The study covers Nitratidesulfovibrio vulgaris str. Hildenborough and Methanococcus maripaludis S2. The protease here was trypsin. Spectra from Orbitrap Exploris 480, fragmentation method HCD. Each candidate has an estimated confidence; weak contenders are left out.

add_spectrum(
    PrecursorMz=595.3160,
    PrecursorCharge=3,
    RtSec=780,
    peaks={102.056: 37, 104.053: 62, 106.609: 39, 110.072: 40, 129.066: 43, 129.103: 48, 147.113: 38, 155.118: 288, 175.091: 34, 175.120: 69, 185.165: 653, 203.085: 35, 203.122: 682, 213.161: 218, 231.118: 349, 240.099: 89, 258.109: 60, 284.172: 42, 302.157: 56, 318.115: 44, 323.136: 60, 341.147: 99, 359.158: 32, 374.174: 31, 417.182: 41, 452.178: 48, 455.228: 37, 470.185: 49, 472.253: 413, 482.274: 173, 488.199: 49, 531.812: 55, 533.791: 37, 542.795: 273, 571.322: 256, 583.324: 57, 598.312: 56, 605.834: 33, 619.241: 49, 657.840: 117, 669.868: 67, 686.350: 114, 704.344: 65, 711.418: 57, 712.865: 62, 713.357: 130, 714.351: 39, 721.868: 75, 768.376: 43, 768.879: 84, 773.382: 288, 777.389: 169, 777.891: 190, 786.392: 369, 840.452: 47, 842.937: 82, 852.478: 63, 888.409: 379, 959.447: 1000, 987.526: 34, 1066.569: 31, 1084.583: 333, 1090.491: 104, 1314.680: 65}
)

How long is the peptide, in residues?
15 residues in total.

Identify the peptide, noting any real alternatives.
VIEQTEPFEKTPTHK [secure, 99%]

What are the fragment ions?
185.17 = a2; 786.39 = y13++; 1084.58 = y9; 542.80 = y9++; 213.16 = b2; 777.89 = y13-H2O++ iso1; 482.27 = y4; 777.39 = y13-H2O++; 713.36 = y12-NH3++; 657.84 = y11++; 341.15 = EQT-H2O internal; 842.94 = y14++; 721.87 = y12++; 1314.68 = y11; 712.87 = y12-H2O++; 711.42 = y6; 583.32 = y5; 598.31 = y10-H2O++; 488.20 = EQTE internal; 129.10 = y1-H2O; 284.17 = y2; 110.07 = imm H; 147.11 = y1; 533.79 = y9-H2O++; 102.06 = imm E; 987.53 = y8; 359.16 = EQT internal; 374.17 = EPF internal; 1066.57 = y9-H2O
Probably co-isolated: VMADSDVPAER, charge 2, m/z 595.28; its peaks: 175.12 = y1; 231.12 = b2; 302.16 = b3; 417.18 = b4; 472.25 = y4; 571.32 = y5; 619.24 = b6; 686.35 = y6; 773.38 = y7; 888.41 = y8; 959.45 = y9; 1090.49 = y10